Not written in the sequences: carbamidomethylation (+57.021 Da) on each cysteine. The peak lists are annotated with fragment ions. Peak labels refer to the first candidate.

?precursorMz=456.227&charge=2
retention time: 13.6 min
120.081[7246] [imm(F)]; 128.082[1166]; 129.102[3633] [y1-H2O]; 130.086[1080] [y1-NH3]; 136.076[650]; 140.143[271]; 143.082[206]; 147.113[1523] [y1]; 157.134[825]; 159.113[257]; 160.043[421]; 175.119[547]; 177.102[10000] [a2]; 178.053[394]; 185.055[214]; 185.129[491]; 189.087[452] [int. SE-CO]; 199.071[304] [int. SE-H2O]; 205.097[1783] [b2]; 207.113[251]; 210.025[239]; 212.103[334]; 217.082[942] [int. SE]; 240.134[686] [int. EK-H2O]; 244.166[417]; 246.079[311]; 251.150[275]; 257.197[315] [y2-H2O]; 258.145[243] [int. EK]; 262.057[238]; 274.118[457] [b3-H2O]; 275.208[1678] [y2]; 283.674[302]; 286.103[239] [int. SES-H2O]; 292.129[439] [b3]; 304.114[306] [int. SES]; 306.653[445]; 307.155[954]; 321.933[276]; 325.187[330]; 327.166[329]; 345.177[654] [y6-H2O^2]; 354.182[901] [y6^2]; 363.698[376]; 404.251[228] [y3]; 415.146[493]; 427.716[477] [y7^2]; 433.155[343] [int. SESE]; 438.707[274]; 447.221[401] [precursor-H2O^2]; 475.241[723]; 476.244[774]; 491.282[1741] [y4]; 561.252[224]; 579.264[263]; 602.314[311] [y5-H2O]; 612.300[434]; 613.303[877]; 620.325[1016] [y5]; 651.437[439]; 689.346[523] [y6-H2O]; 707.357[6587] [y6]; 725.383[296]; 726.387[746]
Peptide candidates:
* GFSESEKK, 0.99
Modifications: none
Molecular formula: C39H62N10O15
Share of listed intensity explained: 73%
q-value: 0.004
Source protein: NACHT, LRR and PYD domains-containing protein 9 (NLRP9, Q7RTR0)
Species: Homo sapiens
Order not shown by the fragments: none

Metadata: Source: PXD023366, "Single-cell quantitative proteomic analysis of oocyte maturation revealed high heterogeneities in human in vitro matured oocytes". Sample organism: Homo sapiens. Experimental condition: material: oocyte (single cell); time: germinal vesicle stage; treatment: none (immature). Enzymatic digestion was performed using trypsin. Peptides were fragmented with HCD and the spectra were recorded on Q Exactive HF.